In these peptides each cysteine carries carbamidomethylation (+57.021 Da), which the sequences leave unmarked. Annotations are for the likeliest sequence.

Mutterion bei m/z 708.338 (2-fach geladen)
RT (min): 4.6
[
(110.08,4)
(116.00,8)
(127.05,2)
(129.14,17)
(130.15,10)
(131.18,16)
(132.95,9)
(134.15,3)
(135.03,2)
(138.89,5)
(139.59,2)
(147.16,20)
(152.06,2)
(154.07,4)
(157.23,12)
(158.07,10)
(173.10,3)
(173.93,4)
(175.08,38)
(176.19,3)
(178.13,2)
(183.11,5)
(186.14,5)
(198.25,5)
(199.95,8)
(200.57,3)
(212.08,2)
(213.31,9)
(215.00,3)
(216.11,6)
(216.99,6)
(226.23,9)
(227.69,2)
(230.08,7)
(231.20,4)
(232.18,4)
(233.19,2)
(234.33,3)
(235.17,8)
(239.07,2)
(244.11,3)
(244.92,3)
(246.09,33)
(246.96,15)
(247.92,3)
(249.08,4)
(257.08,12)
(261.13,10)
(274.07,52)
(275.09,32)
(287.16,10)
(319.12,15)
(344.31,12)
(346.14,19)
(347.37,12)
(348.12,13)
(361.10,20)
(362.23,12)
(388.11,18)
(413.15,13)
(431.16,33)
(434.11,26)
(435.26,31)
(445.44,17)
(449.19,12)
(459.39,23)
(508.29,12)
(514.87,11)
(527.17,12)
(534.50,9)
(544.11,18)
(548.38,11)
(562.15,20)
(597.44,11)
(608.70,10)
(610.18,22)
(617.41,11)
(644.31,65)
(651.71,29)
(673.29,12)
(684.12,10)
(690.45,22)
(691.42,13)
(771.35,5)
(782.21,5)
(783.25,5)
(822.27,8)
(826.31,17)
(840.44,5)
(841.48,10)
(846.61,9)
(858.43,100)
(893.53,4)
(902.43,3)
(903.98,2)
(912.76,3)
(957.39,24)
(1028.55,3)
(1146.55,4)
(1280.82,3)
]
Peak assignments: 110.08 = Imm-H, 175.08 = y1, 246.09 = a2, 274.07 = b2, 388.11 = b3, 431.16 = a4, 514.87 = y10^2, 651.71 = y12^2, 771.35 = y7, 840.44 = y8-H2O, 858.43 = y8, 957.39 = y9, 1028.55 = y10
Proposed peptide: ICNAVSSSHGLDR
Certainty: 0.99
Mods: only the fixed ones
Molecular formula: C56H94N20O21S
Share of listed intensity explained: 29%
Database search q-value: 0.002
Neutral mass: 1414.661 Da

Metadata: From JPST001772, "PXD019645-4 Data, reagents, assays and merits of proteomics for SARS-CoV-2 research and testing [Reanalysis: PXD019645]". Digestion protease: trypsin. What were the spectra measured on? Orbitrap Fusion Lumos. Expect fragment mass errors of up to 0.5 m/z.